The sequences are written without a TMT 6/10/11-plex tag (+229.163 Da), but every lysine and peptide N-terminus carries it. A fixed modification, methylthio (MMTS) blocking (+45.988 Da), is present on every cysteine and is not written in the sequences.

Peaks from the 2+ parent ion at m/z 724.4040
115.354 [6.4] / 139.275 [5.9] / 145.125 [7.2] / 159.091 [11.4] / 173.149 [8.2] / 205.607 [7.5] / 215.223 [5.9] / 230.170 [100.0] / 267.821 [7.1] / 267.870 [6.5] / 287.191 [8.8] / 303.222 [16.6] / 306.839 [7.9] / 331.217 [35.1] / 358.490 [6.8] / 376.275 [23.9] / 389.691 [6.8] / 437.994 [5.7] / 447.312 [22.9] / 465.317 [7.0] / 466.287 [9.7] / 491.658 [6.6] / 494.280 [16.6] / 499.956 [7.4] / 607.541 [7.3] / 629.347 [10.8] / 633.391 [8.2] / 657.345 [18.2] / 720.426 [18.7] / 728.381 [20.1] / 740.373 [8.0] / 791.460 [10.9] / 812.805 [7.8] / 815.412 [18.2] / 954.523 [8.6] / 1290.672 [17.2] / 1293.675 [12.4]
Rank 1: TYYASWAK, 0.99
PTMs: only the fixed ones; Calculated monoisotopic mass: 1446.7913 Da; Precursor error: +1.5 ppm; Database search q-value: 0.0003; Order taken from the database: none
Assigned peaks: 230.170 (whole tag), 331.217 (b(1)), 376.275 (y(1)), 447.312 (y(2)), 728.381 (b(4)), 720.426 (y(4)), 657.345 (b(3)), 815.412 (b(5)), 494.280 (b(2)), 303.222 (a(1)), 159.091 (immonium W), 791.460 (y(5)), 629.347 (a(3)), 466.287 (a(2)), 954.523 (y(6)), 633.391 (y(3))

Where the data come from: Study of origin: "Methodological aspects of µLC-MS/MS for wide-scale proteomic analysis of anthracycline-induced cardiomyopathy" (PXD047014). The sample derives from Oryctolagus cuniculus. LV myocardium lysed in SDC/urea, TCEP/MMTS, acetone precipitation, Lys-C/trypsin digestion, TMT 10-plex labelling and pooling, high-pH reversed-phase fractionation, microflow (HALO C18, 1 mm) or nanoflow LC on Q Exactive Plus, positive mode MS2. The digest was prepared with trypsin. Method used for fragmentation: HCD.